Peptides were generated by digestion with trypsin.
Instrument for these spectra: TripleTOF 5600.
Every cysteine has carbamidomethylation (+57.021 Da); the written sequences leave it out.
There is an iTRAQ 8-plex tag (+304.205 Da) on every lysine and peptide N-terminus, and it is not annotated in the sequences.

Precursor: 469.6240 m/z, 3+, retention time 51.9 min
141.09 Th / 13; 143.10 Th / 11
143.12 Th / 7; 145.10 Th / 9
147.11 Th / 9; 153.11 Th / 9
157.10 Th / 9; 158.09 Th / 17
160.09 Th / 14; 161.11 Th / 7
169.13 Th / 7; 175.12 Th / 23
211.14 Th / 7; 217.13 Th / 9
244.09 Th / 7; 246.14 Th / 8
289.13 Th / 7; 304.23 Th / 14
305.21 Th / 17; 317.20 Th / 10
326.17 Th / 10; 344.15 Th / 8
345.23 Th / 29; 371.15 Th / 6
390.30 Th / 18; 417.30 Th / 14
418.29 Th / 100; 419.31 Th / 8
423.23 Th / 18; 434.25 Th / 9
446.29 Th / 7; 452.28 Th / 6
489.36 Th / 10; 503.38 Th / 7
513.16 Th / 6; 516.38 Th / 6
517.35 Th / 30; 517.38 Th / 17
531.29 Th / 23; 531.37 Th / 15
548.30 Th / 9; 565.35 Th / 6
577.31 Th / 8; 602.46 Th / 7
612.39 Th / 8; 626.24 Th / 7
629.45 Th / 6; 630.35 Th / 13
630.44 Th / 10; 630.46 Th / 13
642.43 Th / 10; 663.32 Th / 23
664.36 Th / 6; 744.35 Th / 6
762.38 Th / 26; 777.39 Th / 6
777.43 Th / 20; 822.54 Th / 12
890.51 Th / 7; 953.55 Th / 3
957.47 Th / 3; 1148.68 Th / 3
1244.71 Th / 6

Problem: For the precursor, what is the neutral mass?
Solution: 1405.850 Da, found by subtracting 1.00728 from the m/z and multiplying the difference by 3.

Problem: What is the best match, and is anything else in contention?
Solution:
* LVLFVADGLR	99%

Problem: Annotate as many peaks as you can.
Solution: 175.12 y1+, 345.23 y3+, 531.29 y5+, 630.35 y6+, 777.43 y7+, 890.51 y8+, 418.29 b1+, 630.44 b3+, 158.09 y1-NH3+, 390.30 a1+, 489.36 a2+, 602.46 a3+, 244.09 int ADG